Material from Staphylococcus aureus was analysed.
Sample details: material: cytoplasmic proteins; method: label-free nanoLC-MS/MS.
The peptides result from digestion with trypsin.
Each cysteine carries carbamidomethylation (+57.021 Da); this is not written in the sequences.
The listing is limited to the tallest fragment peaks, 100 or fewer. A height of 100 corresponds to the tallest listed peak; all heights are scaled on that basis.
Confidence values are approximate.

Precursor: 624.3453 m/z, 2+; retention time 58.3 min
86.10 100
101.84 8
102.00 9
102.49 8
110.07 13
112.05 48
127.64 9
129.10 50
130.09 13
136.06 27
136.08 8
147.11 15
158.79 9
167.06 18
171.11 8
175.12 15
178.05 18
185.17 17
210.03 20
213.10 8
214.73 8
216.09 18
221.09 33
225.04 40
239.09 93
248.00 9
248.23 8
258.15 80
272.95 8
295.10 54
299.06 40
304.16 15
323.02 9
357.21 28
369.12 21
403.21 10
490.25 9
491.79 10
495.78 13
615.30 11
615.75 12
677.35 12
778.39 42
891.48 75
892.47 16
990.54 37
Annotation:
immonium L/I: 86.10
y1-H2O: 129.10
y1-NH3: 130.09
y1: 147.11
b3: 258.15
b4: 357.21
y9²⁺: 495.78
y6: 677.35
y7: 778.39
y8: 891.48
y9: 990.54
Interpretation: SGIVLTDSAKEK
Confidence: highly likely, 90%
Chemical formula: C53H94N14O20 | Theoretical neutral mass: 1246.6769 Da | Precursor mass error: -0.7 ppm | Bond coverage: 5 of 11 | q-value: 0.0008 | Observed mass: 1246.676 Da